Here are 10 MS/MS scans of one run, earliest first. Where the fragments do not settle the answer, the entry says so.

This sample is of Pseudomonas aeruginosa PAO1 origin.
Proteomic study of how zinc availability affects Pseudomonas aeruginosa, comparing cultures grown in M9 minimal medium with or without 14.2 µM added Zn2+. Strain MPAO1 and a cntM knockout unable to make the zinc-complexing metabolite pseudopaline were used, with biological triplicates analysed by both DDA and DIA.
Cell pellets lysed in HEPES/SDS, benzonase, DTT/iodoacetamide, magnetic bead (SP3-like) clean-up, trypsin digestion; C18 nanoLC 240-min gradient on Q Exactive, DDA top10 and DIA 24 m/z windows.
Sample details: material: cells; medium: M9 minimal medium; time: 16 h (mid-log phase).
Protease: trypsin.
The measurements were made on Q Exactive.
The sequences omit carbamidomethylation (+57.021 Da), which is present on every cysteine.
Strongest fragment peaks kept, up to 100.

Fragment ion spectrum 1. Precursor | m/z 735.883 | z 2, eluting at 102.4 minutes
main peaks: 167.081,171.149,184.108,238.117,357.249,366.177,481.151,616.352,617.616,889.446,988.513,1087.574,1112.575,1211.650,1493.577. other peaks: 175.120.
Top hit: AGPSAVVSADGMAPLK (high, 90%)
Assigned peaks: 357.249 (y(3)), 616.352 (y(6)), 889.446 (y(9)), 988.513 (y(10)), 1087.574 (y(11)), 366.177 (b(5)-H2O)

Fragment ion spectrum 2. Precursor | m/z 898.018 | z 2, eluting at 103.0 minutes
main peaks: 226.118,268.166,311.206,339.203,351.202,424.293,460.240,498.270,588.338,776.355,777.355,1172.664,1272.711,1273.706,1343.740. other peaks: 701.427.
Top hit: LGPALATGNSVILKPSEK (high, 90%)
Assigned peaks: 460.240 (y(4)), 588.338 (y(5)), 701.427 (y(6)), 1272.711 (y(12)), 1343.740 (y(13)), 268.166 (b(3)), 339.203 (b(4)), 311.206 (a(4)), 226.118 (internal-GPA)

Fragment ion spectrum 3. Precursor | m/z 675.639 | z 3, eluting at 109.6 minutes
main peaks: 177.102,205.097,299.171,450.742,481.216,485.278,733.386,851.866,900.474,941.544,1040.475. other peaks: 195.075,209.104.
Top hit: GFTQDDAHIFCTEEQVK (low, 60%)
Assigned peaks: 733.386 (y(6)), 1040.475 (y(8)), 205.097 (b(2)), 485.278 (y(4)-H2O), 851.866 (y(14)-NH3²⁺), 177.102 (a(2)), 209.104 (internal-AH)

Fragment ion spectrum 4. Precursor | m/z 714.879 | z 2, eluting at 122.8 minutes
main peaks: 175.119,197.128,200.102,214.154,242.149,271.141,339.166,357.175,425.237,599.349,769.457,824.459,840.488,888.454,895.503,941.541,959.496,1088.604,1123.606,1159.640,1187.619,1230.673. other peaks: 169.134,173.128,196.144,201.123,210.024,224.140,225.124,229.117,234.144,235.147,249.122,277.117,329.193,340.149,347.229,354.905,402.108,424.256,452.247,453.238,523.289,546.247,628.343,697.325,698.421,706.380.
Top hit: QLDIAPVVAEAM[Oxidation]R (high, 90%)
Assigned peaks: 175.119 (y(1)), 888.454 (y(8)), 959.496 (y(9)), 1187.619 (y(11)), 242.149 (b(2)), 357.175 (b(3)), 329.193 (y(3)-CH4SO), 628.343 (y(6)-CH4SO), 824.459 (y(8)-CH4SO), 895.503 (y(9)-CH4SO), 1123.606 (y(11)-CH4SO), 224.140 (b(2)-H2O), 225.124 (b(2)-NH3), 339.166 (b(3)-H2O), 340.149 (b(3)-NH3), 452.247 (b(4)-H2O), 453.238 (b(4)-NH3), 523.289 (b(5)-H2O), 214.154 (a(2))
Probable co-eluting peptide: AQAAFTAAVPVIDR/2 at m/z 715.39, with 200.102 (b(2)), 271.141 (b(3)), 599.349 (y(5)), 698.421 (y(6)), 769.457 (y(7)), 840.488 (y(8)), 941.541 (y(9)), 1088.604 (y(10)), 1159.640 (y(11))

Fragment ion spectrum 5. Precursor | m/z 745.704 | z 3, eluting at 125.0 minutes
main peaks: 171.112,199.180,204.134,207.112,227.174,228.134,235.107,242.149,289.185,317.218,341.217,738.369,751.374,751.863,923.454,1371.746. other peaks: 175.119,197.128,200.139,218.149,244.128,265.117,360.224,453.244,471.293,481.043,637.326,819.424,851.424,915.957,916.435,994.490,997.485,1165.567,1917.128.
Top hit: AVAYESLGDLHDGVM[Oxidation]SASVIGK (high, 90%)
Assigned peaks: 204.134 (y(2)), 317.218 (y(3)), 751.374 (y(15)²⁺), 851.424 (y(17)²⁺), 915.957 (y(18)²⁺), 997.485 (y(19)²⁺), 171.112 (b(2)), 242.149 (b(3)), 819.424 (y(17)-CH4SO²⁺)

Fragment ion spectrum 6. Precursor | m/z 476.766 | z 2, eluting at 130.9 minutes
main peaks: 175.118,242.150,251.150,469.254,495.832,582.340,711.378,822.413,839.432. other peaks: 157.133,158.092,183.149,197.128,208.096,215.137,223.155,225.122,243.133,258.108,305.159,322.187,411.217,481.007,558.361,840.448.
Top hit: LQELFFR (very high, 99%)
Assigned peaks: 175.118 (y(1)), 322.187 (y(2)), 469.254 (y(3)), 582.340 (y(4)), 711.378 (y(5)), 839.432 (y(6)), 242.150 (b(2)), 158.092 (y(1)-NH3), 305.159 (y(2)-NH3), 822.413 (y(6)-NH3), 411.217 (y(6)-H2O²⁺), 225.122 (b(2)-NH3), 215.137 (internal-EL-CO), 243.133 (internal-EL), 258.108 (internal-QE)

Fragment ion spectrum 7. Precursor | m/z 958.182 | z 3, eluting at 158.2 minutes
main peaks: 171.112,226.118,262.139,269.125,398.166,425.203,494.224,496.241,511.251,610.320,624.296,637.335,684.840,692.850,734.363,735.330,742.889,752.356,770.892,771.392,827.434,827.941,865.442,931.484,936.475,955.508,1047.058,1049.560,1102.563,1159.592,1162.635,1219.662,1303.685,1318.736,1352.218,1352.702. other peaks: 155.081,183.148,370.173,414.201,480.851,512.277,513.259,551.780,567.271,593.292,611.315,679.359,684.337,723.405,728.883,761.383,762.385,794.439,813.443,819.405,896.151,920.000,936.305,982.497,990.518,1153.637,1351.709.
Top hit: VAPGNELVIAHGNGPQVGLLALQGAAYDK (very high, 99%)
Assigned peaks: 262.139 (y(2)), 425.203 (y(3)), 496.241 (y(4)), 567.271 (y(5)), 624.296 (y(6)), 752.356 (y(7)), 865.442 (y(8)), 936.475 (y(9)), 1049.560 (y(10)), 1162.635 (y(11)), 1219.662 (y(12)), 1318.736 (y(13)), 990.518 (y(20)²⁺), 1047.058 (y(21)²⁺), 1351.709 (y(27)²⁺), 171.112 (b(2)), 827.434 (b(17)²⁺), 1153.637 (b(24)²⁺), 735.330 (y(7)-NH3), 155.081 (internal-PG), 226.118 (internal-PQ), 269.125 (internal-PGN), 398.166 (internal-PGNE), 511.251 (internal-PGNEL), 610.320 (internal-PGNELV), 827.941 (b(17)²⁺ 13C), 1352.218 (y(27)²⁺ 13C)

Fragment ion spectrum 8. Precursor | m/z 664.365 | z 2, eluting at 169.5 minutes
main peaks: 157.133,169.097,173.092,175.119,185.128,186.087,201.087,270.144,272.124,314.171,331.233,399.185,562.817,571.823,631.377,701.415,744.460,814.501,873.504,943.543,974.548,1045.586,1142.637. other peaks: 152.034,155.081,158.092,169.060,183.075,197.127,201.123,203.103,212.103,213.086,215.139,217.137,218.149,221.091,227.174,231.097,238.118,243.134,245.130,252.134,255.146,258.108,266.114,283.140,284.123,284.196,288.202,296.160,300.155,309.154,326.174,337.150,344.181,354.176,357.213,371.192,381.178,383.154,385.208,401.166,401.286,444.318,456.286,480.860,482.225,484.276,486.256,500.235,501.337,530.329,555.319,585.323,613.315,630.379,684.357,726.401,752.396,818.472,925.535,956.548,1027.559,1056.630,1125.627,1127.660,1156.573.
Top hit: ANPATEITELLR (very high, 99%)
Assigned peaks: 175.119 (y(1)), 288.202 (y(2)), 401.286 (y(3)), 530.329 (y(4)), 631.377 (y(5)), 744.460 (y(6)), 873.504 (y(7)), 974.548 (y(8)), 1045.586 (y(9)), 1142.637 (y(10)), 571.823 (y(10)²⁺), 186.087 (b(2)), 283.140 (b(3)), 354.176 (b(4)), 562.817 (y(10)-H2O²⁺), 169.060 (b(2)-NH3), 266.114 (b(3)-NH3), 337.150 (b(4)-NH3), 158.092 (a(2)), 255.146 (a(3)), 155.081 (internal-AT-H2O), 169.097 (internal-PA), 173.092 (internal-AT), 197.127 (internal-IT-H2O), 203.103 (internal-TE-CO), 212.103 (internal-NP), 213.086 (internal-TE-H2O), 215.139 (internal-IT), 227.174 (internal-LL), 231.097 (internal-TE), 243.134 (internal-EI), 252.134 (internal-PAT-H2O), 270.144 (internal-PAT), 344.181 (internal-TEI), 399.185 (internal-PATE), 613.315 (internal-PATEIT)
Probable co-eluting peptide: AEAIEIAEGLLAK/2 at m/z 664.38, with 201.087 (b(2)), 218.149 (y(2)), 272.124 (b(3)), 331.233 (y(3)), 385.208 (b(4)), 444.318 (y(4)), 501.337 (y(5)), 630.379 (y(6)), 701.415 (y(7)), 814.501 (y(8)), 943.543 (y(9)), 1056.630 (y(10)), 1127.660 (y(11))

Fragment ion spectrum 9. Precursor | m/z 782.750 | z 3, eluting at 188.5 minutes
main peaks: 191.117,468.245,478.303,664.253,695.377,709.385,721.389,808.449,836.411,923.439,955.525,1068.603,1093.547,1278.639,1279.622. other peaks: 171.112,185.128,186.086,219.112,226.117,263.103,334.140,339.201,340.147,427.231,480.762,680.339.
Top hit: LPQIEQVFIGGAGLSDQDFAIK (high, 90%)
Assigned peaks: 478.303 (y(4)), 721.389 (y(6)), 836.411 (y(7)), 923.439 (y(8)), 1093.547 (y(10)), 1278.639 (y(13)), 339.201 (b(3)), 709.385 (b(6)), 808.449 (b(7)), 955.525 (b(8)), 1068.603 (b(9)), 171.112 (internal-IG), 185.128 (internal-AI), 186.086 (internal-GGA), 191.117 (internal-FA-CO), 219.112 (internal-FA), 226.117 (internal-PQ), 263.103 (internal-DF), 334.140 (internal-DFA), 468.245 (internal-PQIE)

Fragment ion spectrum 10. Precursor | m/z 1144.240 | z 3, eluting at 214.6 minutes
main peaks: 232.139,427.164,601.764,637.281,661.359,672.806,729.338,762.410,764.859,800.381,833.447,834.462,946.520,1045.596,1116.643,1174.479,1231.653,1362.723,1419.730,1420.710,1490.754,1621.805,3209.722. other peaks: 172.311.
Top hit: IAPDMTDEETALVAAALVEAGMDAVIATNTTLGR (high, 90%)
Assigned peaks: 232.139 (y(2)), 661.359 (y(6)), 762.410 (y(7)), 833.447 (y(8)), 946.520 (y(9)), 1045.596 (y(10)), 1116.643 (y(11)), 1231.653 (y(12)), 1362.723 (y(13)), 1419.730 (y(14)), 1490.754 (y(15)), 1174.479 (b(11))